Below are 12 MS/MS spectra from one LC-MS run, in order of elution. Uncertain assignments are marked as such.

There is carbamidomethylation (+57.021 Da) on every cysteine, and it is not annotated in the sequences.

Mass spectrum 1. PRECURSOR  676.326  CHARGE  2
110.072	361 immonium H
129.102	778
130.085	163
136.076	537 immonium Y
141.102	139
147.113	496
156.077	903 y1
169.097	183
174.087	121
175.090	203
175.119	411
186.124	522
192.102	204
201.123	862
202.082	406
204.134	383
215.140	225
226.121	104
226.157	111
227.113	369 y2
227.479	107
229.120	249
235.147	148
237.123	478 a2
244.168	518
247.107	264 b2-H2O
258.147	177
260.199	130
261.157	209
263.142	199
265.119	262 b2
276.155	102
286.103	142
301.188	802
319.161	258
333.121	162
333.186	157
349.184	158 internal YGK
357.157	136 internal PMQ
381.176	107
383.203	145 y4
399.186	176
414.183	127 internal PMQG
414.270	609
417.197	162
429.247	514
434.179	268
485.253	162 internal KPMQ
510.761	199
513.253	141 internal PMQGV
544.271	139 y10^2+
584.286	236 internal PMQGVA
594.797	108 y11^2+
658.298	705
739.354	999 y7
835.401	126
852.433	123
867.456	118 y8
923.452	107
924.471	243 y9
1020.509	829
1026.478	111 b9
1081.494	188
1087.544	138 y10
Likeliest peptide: YTYGKPMQGVAH, 99%
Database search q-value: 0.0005
Source protein: Alpha-2-macroglobulin like 1 (A2ML1, F1MB32)
Termini: one end was not made by the enzyme

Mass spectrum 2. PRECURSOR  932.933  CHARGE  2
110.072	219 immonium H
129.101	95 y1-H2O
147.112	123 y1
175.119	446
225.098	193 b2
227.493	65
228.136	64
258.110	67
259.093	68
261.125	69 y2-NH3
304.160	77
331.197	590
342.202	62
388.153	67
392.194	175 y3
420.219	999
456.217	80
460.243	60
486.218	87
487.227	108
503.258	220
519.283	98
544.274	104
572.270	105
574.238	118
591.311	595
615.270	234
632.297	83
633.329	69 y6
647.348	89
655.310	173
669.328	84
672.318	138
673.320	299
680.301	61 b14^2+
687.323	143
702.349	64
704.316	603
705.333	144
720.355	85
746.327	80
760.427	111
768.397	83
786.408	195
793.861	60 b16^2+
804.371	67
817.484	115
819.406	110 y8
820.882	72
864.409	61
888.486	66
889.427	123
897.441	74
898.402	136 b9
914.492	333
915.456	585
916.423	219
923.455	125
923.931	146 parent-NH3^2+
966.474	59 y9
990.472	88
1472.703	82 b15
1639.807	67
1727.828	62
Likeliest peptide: HSTGGTNKDFGEGAINMK as its M+1 isotope, 90%
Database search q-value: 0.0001
Source protein: Desmoglein 3 (DSG3, E1BM91)

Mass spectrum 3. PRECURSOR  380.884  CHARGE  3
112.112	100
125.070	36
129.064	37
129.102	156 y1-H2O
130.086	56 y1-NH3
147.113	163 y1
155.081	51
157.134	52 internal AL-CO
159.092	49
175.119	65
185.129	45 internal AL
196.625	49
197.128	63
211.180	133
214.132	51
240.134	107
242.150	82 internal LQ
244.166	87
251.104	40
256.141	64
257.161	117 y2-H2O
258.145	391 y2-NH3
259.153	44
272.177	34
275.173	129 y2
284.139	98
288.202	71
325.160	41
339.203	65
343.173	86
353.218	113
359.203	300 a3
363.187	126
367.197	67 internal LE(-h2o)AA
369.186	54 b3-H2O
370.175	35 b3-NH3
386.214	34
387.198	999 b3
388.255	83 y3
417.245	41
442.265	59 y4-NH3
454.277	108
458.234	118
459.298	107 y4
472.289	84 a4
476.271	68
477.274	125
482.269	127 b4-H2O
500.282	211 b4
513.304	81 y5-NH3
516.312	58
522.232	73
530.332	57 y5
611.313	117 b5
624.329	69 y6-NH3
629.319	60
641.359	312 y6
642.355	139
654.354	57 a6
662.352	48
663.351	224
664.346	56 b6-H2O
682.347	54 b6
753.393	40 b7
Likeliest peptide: RTELE(-h2o)AALQK, 85% / something else, 15%
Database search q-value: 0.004
Source protein: KRT4 protein (KRT4, A4IFP2)

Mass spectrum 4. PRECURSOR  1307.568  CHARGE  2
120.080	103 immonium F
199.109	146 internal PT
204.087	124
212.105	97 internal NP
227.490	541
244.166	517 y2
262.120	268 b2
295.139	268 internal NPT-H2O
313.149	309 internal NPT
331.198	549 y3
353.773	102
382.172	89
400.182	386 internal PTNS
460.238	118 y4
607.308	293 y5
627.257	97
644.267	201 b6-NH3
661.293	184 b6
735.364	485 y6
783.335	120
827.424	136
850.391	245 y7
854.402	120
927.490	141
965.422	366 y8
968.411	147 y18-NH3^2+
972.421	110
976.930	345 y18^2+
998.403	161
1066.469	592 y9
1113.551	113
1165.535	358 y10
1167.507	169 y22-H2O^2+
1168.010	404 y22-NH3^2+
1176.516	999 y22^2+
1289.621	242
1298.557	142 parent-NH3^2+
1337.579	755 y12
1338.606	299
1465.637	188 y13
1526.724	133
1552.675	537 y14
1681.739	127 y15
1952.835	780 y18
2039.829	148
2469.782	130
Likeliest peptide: FNPTNSPSSESQGDVTDDQFESPK as its M+1 isotope, 99%
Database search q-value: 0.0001
Source protein: KIAA1217 (KIAA1217, A0A3Q1N716)

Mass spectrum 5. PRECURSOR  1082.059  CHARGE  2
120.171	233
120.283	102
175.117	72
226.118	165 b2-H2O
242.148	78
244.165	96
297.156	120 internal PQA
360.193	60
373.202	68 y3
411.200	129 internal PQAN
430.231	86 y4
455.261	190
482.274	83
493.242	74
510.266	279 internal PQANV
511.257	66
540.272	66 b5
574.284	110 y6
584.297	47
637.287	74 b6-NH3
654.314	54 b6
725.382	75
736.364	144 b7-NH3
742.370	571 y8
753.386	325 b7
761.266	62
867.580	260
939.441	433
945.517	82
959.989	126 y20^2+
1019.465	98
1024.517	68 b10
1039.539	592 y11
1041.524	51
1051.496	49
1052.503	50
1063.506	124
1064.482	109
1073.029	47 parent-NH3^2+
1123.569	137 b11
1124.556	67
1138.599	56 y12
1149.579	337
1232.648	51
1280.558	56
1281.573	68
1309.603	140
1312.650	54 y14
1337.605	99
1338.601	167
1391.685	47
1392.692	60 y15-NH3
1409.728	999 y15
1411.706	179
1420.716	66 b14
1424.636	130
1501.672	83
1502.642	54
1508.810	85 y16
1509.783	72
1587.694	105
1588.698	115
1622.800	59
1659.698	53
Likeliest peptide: DKPQANVPSSVPSLPAGSGPEK as its M+1 isotope, 99%
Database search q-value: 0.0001
Source protein: Craniofacial development protein 2 (CFDP2, O02751)

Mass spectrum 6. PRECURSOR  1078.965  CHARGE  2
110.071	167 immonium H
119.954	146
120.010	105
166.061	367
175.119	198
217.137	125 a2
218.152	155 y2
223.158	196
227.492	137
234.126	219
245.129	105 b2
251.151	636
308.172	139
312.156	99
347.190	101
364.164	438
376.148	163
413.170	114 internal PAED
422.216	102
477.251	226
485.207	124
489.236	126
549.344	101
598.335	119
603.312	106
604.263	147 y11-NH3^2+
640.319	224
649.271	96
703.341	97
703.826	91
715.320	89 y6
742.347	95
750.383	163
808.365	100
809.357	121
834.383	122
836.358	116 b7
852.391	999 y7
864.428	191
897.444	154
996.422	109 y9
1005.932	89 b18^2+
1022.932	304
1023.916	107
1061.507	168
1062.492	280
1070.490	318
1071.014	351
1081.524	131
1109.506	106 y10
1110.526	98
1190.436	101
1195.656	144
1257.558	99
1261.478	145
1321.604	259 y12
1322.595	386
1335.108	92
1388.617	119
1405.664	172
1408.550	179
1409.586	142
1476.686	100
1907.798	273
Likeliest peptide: FPAEDEFPDLSGHN(deam)NHMAK, 35% / FPAEDEFPDLSGHNN(deam)HMAK, 30% / something else, 35%
The peaks do not settle the modification site.

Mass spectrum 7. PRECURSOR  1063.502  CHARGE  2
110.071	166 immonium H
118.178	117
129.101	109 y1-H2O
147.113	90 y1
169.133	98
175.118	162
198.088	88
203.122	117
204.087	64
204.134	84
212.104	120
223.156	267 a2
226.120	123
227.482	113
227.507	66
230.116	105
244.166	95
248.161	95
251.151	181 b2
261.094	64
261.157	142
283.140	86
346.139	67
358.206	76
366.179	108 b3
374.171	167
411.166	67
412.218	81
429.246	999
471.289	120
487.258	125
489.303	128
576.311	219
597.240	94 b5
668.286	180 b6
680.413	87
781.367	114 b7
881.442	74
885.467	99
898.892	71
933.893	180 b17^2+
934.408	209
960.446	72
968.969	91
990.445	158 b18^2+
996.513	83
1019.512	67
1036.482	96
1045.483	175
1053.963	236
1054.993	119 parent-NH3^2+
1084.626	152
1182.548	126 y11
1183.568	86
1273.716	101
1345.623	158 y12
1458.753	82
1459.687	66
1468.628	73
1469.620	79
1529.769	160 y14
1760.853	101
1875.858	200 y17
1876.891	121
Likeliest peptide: HIDCAAIYGNETEIGEALK + a sodium ion in place of a proton (+21.982 Da) (site open), 40% / something else, 60%

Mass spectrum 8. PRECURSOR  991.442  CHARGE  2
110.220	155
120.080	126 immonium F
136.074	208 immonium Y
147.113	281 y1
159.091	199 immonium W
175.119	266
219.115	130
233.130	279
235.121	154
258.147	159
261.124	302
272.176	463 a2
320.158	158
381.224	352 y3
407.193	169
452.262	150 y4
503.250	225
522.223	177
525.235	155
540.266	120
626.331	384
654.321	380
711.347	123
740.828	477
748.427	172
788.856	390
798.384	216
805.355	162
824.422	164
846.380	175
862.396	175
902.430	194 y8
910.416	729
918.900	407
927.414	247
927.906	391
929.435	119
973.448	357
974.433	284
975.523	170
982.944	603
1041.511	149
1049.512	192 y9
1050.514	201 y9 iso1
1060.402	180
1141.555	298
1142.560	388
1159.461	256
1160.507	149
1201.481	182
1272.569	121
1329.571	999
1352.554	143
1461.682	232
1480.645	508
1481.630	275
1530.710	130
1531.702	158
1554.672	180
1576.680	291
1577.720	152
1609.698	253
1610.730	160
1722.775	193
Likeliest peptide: WIQDEMEFGYTEAPHK as its M+1 isotope, 60% / something else, 40%

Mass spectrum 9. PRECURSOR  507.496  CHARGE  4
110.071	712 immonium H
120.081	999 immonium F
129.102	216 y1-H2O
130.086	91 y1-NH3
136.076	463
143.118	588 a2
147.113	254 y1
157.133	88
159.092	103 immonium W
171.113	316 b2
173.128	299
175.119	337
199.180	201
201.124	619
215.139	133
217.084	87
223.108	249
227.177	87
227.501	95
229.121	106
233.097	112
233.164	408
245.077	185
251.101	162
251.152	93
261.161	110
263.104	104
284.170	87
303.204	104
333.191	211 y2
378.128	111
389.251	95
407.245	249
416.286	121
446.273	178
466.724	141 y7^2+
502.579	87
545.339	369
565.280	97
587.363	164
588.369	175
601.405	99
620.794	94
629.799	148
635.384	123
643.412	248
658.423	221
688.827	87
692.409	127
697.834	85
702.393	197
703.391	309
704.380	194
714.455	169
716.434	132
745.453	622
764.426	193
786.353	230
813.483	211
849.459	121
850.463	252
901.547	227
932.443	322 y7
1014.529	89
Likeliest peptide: AVMEQFHHLPMSFHWK as its M+2 isotope, 70% / something else, 30%

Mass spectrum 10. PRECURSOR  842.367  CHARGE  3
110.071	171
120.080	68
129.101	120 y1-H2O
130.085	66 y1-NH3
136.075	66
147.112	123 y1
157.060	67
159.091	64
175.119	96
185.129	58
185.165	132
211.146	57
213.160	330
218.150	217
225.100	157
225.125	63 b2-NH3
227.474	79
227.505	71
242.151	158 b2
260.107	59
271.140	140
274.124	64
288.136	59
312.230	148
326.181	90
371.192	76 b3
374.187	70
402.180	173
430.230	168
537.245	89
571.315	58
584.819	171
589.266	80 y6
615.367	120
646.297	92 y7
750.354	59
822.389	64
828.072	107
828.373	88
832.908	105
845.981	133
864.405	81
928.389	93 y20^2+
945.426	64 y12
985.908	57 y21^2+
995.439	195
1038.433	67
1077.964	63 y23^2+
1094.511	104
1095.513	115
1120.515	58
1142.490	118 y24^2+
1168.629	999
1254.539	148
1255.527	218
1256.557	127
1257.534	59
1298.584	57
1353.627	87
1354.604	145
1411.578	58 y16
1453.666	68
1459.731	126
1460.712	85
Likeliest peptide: LQEALDAEMLEDEAGGGGAGPGGACK and a sodium ion in place of a proton (+21.982 Da), position not fixed by the fragments, 40% / something else, 60%

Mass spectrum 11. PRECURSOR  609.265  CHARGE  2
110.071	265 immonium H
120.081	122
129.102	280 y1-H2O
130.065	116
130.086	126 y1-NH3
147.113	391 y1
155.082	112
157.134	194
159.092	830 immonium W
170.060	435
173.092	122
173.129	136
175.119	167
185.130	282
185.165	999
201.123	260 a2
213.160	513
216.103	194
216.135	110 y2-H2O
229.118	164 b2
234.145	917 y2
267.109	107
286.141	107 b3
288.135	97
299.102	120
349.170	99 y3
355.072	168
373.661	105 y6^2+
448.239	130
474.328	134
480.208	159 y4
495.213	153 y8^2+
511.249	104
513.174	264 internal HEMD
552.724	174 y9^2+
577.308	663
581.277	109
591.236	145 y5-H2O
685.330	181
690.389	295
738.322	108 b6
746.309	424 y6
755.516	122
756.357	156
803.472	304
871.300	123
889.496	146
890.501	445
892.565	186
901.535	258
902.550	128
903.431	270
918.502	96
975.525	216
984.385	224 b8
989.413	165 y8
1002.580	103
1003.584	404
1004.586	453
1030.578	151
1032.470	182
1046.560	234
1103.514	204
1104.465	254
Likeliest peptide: LDGWHEMDSK, 99%
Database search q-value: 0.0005
Termini: one end was not made by the enzyme

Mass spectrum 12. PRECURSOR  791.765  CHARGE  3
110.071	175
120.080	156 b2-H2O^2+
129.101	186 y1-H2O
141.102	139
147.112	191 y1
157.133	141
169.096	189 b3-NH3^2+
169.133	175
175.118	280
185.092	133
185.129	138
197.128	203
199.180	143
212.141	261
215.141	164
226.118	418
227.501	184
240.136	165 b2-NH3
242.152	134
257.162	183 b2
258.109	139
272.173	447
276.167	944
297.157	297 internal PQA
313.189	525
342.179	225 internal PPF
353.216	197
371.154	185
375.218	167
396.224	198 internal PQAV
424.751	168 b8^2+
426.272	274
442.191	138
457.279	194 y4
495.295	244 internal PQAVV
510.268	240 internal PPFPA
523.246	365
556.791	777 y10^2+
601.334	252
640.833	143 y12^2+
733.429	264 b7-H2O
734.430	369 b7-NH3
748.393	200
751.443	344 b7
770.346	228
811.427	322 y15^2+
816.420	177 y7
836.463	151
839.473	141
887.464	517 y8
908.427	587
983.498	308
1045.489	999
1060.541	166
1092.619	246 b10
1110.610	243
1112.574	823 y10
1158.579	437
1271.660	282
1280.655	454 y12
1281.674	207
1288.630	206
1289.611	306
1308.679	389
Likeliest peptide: QKPQAVVPPFPAPQAMLDNPVK as its M+1 isotope, 90%
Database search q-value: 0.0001
Source protein: Caspase-1 (CASP1, A0A3Q1MFA5)

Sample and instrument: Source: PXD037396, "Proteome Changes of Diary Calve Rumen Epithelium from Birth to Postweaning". Material from Bos taurus was analysed. Conditions of this sample: strain: Holstein; material: rumen epithelium. Cleavage enzyme: trypsin. The mass spectrometer used was Q Exactive HF, with HCD as the fragmentation method.